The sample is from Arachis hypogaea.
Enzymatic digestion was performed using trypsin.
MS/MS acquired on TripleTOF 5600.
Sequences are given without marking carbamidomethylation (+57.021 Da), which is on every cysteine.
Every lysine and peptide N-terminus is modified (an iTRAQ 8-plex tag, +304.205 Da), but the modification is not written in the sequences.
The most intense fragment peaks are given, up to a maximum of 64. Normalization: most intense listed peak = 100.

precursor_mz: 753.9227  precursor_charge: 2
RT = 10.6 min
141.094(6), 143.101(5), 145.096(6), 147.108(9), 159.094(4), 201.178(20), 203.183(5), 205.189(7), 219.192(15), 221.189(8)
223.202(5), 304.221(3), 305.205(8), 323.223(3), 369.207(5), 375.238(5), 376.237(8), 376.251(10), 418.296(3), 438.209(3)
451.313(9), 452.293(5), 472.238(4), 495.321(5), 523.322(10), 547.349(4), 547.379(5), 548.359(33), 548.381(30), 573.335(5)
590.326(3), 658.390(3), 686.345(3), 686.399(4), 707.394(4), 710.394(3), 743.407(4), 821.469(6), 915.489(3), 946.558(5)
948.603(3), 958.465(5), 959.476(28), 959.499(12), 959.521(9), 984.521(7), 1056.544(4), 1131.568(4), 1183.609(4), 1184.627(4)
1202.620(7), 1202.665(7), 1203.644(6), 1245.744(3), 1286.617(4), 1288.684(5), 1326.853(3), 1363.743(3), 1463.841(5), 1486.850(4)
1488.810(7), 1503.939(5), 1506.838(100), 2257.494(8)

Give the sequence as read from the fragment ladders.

Precursor neutral mass is 1505.831 Da (m/z 753.9227, charge state 2+).

The y ladder begins at 19.018 (water plus a proton) and is read from the C-terminus:
y1 451.313: +432.295 = K(+304.21)
y2 548.381: +97.068 = P
y 821.469: +273.088 = a gap, left open
y 984.521: +163.052 = Y
Gap between the last y ion and the whole peptide (MH+): 522.32 = a gap that may be A + F, after taking off the terminal +304.21 (this step gives no order)

b ladder as read from the N-terminus, with a proton (1.007) as the base:
b1 376.251: +375.244 = A with the terminal +304.21
b2 523.322: +147.071 = F
b4 743.407: +220.085 = a gap that may be G + Y (this step gives no order)
b6 959.476: +216.069 = a gap that may be D + T, or E + S (this step gives no order)
b7 1056.544: +97.068 = P
The gap from the last b ion to the whole peptide (MH+, less water) is 432.28, which corresponds to K(+304.21)

b 743.407 plus y 821.469 differs from the neutral mass plus two protons by 57.03 = G

What the steps support is AFYG[216.069 Da]PK; they leave the rest open.

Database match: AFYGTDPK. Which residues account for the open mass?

216.069 = TD (calculated 216.075)
The peptide's calculated mass is 1505.834 Da.

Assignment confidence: confident, 99%
Marked peaks: {"b(1)": 376.251, "y(1)": 451.313, "a(2)": 495.321, "b(2)": 523.322, "y(2)": 548.381, "a(3)": 658.390, "b(4)": 743.407, "y(5)": 821.469, "b(6)": 959.476, "y(6)": 984.521, "b(7)": 1056.544, "precursor": 1506.838}